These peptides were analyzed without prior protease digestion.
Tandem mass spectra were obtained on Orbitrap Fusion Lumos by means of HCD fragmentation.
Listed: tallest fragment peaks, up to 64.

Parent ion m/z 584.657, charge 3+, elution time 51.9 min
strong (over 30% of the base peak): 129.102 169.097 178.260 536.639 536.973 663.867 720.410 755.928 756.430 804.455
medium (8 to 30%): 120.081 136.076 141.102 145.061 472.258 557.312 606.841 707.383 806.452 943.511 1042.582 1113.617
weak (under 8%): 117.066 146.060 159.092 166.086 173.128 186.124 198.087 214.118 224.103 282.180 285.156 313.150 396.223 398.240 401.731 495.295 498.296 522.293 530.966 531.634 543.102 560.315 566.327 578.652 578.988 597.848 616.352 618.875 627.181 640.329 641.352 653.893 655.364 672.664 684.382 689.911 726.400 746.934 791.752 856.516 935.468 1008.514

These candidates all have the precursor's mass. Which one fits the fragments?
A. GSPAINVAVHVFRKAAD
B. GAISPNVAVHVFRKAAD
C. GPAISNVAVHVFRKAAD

A = GSPAINVAVHVFRKAAD.

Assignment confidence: confident
Assignments:
a2 117.066
imm(F) 120.081
b2 145.061
a3 214.118
b3-H2O 224.103
int PAI 282.180
a4 285.156
b4 313.150
int PAIN 396.223
int AINV 398.240
y8++ 472.258
int PAINV 495.295
y15+++ 536.639
y15+++ iso1 536.973
y10++ 557.312
y5 560.315
int PAINVA 566.327
p-H2O+++ 578.652
p-H2O+++ iso1 578.988
y11++ 606.841
y12++ 663.867
y6 707.383
y13++ 720.410
y14++ 755.928
y14++ iso1 756.430
y15++ 804.455
y7 806.452
y8 943.511
y9 1042.582
y10 1113.617